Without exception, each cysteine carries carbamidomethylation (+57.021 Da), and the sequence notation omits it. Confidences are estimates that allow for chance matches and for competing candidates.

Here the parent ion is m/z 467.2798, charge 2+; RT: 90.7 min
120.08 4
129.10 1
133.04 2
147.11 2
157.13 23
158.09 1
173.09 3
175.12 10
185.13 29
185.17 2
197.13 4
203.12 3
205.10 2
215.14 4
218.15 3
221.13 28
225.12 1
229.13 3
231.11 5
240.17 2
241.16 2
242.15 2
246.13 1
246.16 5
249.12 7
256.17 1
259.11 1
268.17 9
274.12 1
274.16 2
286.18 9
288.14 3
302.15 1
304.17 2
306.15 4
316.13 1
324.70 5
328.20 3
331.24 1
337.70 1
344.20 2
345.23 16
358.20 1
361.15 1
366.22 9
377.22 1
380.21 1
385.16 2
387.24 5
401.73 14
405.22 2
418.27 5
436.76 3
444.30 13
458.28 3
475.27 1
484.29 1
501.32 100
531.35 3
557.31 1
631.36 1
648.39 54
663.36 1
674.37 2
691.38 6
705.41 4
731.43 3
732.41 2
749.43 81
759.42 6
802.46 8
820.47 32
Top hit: LATFGVVAR - 0.99
Mods: none | Formula: C43H72N12O11 | Theoretical neutral mass: 932.5444 Da | Precursor mass error: +0.7 ppm | Intensity explained: 86% | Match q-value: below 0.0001 | Measured neutral mass: 932.545 Da | Order taken from the database: none
Peaks accounted for: immonium F at 120.08, a2 at 157.13, y1-NH3 at 158.09, internal AT at 173.09, y1 at 175.12, b2 at 185.13, internal FG at 205.10, internal TF-CO at 221.13, y2-NH3 at 229.13, internal TF-H2O at 231.11, y2 at 246.16, internal TF at 249.12, internal GVV at 256.17, b3-H2O at 268.17, b3 at 286.18, internal TFG-H2O at 288.14, internal FGV at 304.17, internal TFG at 306.15, y6++ at 324.70, y3-NH3 at 328.20, y3 at 345.23, y7-H2O++ at 366.22, y8-H2O++ at 401.73, internal TFGV at 405.22, y4 at 444.30, prec-H2O++ at 458.28, y5-NH3 at 484.29, y5 at 501.32, y6-NH3 at 631.36, y6 at 648.39, y7-H2O at 731.43, y7-NH3 at 732.41, y7 at 749.43, y8-H2O at 802.46, y8 at 820.47

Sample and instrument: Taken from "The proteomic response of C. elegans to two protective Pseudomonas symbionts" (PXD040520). In terms of species, the sample is from Caenorhabditis elegans. The study asks how two protective Pseudomonas isolates from the natural C. elegans microbiota change the host proteome. Wild-type worms were raised on peptone-free medium plates with lawns of P. lurida MYb11, P. fluorescens MYb115 or the control E. coli OP50, and were harvested as young adults, with four biological replicates per diet. Experimental condition: material: whole body; genotype: wild type; treatment: Pseudomonas lurida MYb11; time: 12 h post L4 (young adult); medium: peptone-free medium plates. The peptides result from digestion with trypsin. The measurements used Orbitrap Fusion Lumos as the mass spectrometer and HCD for fragmentation.